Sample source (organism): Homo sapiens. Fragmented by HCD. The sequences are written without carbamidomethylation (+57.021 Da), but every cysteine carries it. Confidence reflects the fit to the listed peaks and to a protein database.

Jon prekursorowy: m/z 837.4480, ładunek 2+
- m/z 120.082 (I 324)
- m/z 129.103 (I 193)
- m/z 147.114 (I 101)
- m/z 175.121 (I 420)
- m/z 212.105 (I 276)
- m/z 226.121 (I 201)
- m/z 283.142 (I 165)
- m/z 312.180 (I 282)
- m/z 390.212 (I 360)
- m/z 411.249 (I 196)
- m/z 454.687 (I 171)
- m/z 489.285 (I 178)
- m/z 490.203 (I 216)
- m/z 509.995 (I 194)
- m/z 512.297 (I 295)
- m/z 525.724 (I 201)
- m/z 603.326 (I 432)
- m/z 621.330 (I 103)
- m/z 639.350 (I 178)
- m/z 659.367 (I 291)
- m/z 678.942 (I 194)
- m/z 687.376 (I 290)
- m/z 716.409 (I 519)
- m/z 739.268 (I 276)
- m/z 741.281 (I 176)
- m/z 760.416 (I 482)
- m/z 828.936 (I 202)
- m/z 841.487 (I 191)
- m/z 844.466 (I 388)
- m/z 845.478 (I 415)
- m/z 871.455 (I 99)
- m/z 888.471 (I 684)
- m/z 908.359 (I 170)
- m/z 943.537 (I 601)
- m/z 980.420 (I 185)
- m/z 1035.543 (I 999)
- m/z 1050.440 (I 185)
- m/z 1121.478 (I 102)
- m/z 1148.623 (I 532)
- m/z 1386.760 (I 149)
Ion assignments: imm. F = 120.082, a2 = 129.103, y1 = 175.121, b3-H2O = 226.121, b4-H2O = 283.142, y2 = 312.180, y3 = 411.249, y4 = 512.297, b7 = 639.350, y5 = 659.367, y11 2+ = 687.376, y6 = 760.416, precursor-NH3 2+ = 828.936, y7-NH3 = 871.455, y7 = 888.471, y8 = 1035.543, y9 = 1148.623
Top hit: VGSGPQLFQTFTVHR, confident
Theoretical neutral mass: 1672.8685 Da
Error: +7.7 ppm
Explained intensity: 50%
Order taken from the database: V1-G4, P5-Q6